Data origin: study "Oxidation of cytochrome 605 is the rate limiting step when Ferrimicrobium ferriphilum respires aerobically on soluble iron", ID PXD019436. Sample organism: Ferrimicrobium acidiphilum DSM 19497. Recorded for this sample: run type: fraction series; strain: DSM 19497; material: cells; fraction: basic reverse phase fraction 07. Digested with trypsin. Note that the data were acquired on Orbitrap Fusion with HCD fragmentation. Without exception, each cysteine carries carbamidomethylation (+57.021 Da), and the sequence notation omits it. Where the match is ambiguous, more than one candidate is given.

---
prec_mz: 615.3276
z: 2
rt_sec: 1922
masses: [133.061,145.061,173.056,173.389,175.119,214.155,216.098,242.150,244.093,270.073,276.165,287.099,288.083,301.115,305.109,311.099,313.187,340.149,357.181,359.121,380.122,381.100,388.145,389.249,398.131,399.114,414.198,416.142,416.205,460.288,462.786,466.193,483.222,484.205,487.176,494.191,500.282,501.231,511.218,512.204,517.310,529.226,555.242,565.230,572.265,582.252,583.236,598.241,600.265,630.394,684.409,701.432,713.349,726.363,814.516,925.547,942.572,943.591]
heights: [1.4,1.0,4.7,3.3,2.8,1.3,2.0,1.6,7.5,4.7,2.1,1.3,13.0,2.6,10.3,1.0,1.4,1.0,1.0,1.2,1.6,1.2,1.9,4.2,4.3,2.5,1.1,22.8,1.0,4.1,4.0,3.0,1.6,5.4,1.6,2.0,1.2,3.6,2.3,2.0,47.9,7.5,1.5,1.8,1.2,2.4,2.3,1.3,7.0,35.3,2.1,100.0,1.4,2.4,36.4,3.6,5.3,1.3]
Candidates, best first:
  DGDQIAIGALTR (very high)
Modified residues: none
Molecular formula: C51H88N16O19
Calculated monoisotopic mass: 1228.6412 Da
Precursor error: -0.4 ppm
Source protein: Carbon monoxide dehydrogenase medium chain (cutM1, A0A0D8FX23)
Observed mass: 1228.641 Da
Stretches of unproven order: D1-G2
Labelled peaks: [(145.061, "a2"), (173.056, "b2"), (175.119, "y1"), (214.155, "internal QI-CO"), (216.098, "internal DQ-CO"), (242.150, "internal QI"), (244.093, "internal DQ"), (270.073, "b3-H2O"), (276.165, "y2"), (288.083, "b3"), (301.115, "internal GDQ"), (313.187, "internal QIA"), (388.145, "a4"), (389.249, "y3"), (398.131, "b4-H2O"), (399.114, "b4-NH3"), (414.198, "internal GDQI"), (416.142, "b4"), (460.288, "y4"), (462.786, "y9-H2O(2+)"), (500.282, "y5-NH3"), (501.231, "a5"), (511.218, "b5-H2O"), (512.204, "b5-NH3"), (517.310, "y5"), (529.226, "b5"), (572.265, "a6"), (582.252, "b6-H2O"), (583.236, "b6-NH3"), (600.265, "b6"), (630.394, "y6"), (684.409, "y7-NH3"), (701.432, "y7"), (713.349, "b7"), (814.516, "y8"), (925.547, "y9-NH3"), (942.572, "y9")]